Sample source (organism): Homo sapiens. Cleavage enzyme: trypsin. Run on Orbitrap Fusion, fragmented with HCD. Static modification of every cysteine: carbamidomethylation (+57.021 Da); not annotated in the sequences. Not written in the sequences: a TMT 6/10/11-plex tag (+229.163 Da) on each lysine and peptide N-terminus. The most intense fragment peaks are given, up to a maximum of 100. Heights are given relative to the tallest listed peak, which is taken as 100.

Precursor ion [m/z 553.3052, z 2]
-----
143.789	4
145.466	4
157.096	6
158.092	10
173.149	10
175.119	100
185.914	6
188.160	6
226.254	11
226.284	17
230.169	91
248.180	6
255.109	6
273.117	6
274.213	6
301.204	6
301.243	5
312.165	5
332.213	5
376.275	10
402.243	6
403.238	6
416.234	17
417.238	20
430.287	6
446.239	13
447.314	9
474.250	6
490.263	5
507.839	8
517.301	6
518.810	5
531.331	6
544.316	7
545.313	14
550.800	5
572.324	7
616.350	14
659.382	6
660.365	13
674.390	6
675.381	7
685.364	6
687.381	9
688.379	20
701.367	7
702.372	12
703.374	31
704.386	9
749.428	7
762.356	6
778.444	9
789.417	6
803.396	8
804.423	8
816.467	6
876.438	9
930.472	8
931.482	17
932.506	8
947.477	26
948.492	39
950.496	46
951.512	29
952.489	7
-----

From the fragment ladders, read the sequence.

Precursor at m/z 553.3052 and 2+, hence neutral mass 1104.596 Da.

Reading from the C-terminal end, the y series starts at water plus a proton (19.018):
y1 175.119: +156.101 = R
y3 403.238: +228.119 = perhaps D + L/I, or E + V (order unknown)
y4 490.263: +87.025 = S
y6 660.365: +170.102 = perhaps A + V, or G + L/I (order unknown)
y7 789.417: +129.052 = E
End of the y ladder to MH+: 316.19 = S with the terminal +229.16

b series, read from the N-terminus, starting from a proton (1.007):
b2 446.239: +445.232 = perhaps D + T, or E + S, after taking off the terminal +229.16 (order unknown)
b3 545.313: +99.074 = V
b4 616.350: +71.037 = A
b5 703.374: +87.024 = S
b6 816.467: +113.093 = L/I
b7 931.482: +115.015 = D
Delta mass, final b ion to full peptide (MH+ minus water): 156.11 = R

Peptide: SEVASIDR | calculated mass: 1104.598 Da. Caveat: nothing in these steps tells L from I.

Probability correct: 0.99
Explained peaks: 158.092 = y1-NH3; 175.119 = y1; 230.169 = tag ion; 273.117 = y2-NH3; 403.238 = y3; 446.239 = b2; 490.263 = y4; 545.313 = b3; 616.350 = b4; 660.365 = y6; 685.364 = b5-H2O; 703.374 = b5; 789.417 = y7; 816.467 = b6; 931.482 = b7